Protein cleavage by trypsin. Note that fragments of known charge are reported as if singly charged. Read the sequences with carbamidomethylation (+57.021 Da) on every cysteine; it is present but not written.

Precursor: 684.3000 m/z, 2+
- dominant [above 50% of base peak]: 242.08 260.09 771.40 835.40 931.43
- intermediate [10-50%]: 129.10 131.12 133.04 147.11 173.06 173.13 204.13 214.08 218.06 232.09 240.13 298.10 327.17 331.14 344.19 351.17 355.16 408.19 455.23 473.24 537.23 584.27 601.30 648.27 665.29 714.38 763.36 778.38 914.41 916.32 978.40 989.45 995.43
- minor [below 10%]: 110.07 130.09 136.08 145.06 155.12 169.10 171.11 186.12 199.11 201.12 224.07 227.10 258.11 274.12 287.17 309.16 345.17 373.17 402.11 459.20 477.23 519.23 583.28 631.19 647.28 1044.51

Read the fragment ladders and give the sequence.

Precursor at m/z 684.3000 and 2+, hence neutral mass 1366.585 Da.

For the y series, read from the C-terminus and start from water plus a proton (19.018):
y1 147.11: +128.09 = K
y2 204.13: +57.02 = G
y3 351.17: +147.04 = M(+15.99)
y4 408.19: +57.02 = G
y5 537.23: +129.04 = E
y6 665.29: +128.06 = Q
y7 778.38: +113.09 = L/I
y8 835.40: +57.02 = G
y9 995.43: +160.03 = C(+57.02)
Delta mass, final y ion to intact peptide (MH+): 372.16 = tentatively W + W

From a start of one proton (1.007), the b ions read from the N-terminal end:
b2 173.06: +172.05 = a gap consistent with D + G
b3 260.09: +87.03 = S
b4 373.17: +113.08 = L/I

Reading, N- to C-terminus: [172.05]SLCGLQEGM(ox)GK (unresolved stretches are given as masses). Read L as L or I.

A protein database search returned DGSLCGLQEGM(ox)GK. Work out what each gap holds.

DG weighs 172.048, for the gap of 172.05.
Calculated mass 1366.586 Da; observed 1366.585 Da.

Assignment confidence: 0.99
What each peak is:
ion	m/z
b3	260.09
b3-H2O	242.08
y9-CH4SO	931.43
y8-CH4SO	771.40
y8	835.40
y9	995.43
y4	408.19
b2	173.06
y5	537.23
y2	204.13
b4-H2O	355.16
imm(C(cam))	133.04
a3	232.09
y4-CH4SO	344.19
y1-H2O	129.10
y6-NH3	648.27
int LCG	331.14
y5-CH4SO	473.24
y6	665.29
int SL-CO	173.13
y1	147.11
int CG	218.06
y7	778.38
y3	351.17
y6-CH4SO	601.30
y7-CH4SO	714.38
y9-NH3	978.40
int LC	274.12
b4	373.17
y1-NH3	130.09
y2-H2O	186.12
y5-H2O	519.23
a2	145.06
y3-CH4SO	287.17
int CGLQ	459.20
y6-H2O	647.28
int QE	258.11
int GL	171.11
int SL	201.12
y10-CH4SO	1044.51